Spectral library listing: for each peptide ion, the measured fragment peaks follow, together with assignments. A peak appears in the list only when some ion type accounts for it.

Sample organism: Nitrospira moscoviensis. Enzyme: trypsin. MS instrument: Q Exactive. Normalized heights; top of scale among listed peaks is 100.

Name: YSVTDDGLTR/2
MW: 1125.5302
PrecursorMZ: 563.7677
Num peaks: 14
86.097 100 immonium L/I
136.075 96 immonium Y
173.128 13 internal-VT-28
175.118 29 y1
201.122 14 internal-VT
223.106 28 a2
233.091 17 b2-18
251.101 20 b2
276.165 5 y2
446.270 26 y4
561.297 26 y5
676.316 13 y6
777.367 36 y7
876.437 20 y8
ID confidence: very high

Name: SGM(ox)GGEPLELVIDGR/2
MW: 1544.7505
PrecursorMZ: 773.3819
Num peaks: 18
158.092 7 y1-17
175.118 19 y1
205.062 11 internal-GM(ox)
232.139 65 y2
262.085 7 internal-GM(ox)G
292.093 9 b3
342.141 15 b5-64
347.167 11 y3
406.140 7 b5
453.270 13 internal-PLEL
460.250 12 y4
471.182 22 b6-64
517.165 7 b6-18
559.318 10 y5
672.405 15 y6
801.449 8 y7
1011.574 100 y9
1254.669 17 y12
ID confidence: very high

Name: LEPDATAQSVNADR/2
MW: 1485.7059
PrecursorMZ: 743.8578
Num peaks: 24
173.092 10 internal-AT
175.118 66 y1
185.091 40 internal-PD-28
213.085 99 internal-PD
215.138 69 a2
243.133 42 b2
284.123 90 internal-PDA
361.182 9 y3
385.169 27 internal-PDAT
456.207 16 internal-PDATA
475.223 27 y4
574.289 29 y5
584.263 11 internal-PDATAQ
613.788 11 y12-18^2
614.281 18 y12-17^2
622.792 54 y12^2
661.323 70 y6
772.349 11 y7-17
789.379 59 y7
860.419 100 y8
961.464 66 y9
1032.498 65 y10
1130.509 9 y11-17
1244.584 64 y12
ID confidence: very high

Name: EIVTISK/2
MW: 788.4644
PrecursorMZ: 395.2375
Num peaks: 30
72.081 100 immonium V
74.060 2 immonium T
84.045 7 immonium E-18
84.081 10 immonium K-17
86.097 35 immonium L/I
101.107 2 immonium K
102.055 5 a1
129.102 19 y1-18
130.086 6 y1-17
147.112 16 y1
173.128 8 internal-VT-28
183.112 5 internal-VT-18
201.123 13 internal-VT
215.138 39 a2
216.133 13 y2-18
217.117 1 y2-17
225.122 6 b2-18
234.144 69 y2
243.132 4 b2
274.175 2 y5^2
302.169 3 internal-TIS
314.207 2 a3
324.190 2 b3-18
347.227 18 y3
401.238 2 internal-VTIS
425.237 3 b4-18
430.265 2 y4-18
448.274 32 y4
529.329 3 y5-18
547.342 16 y5
ID confidence: very high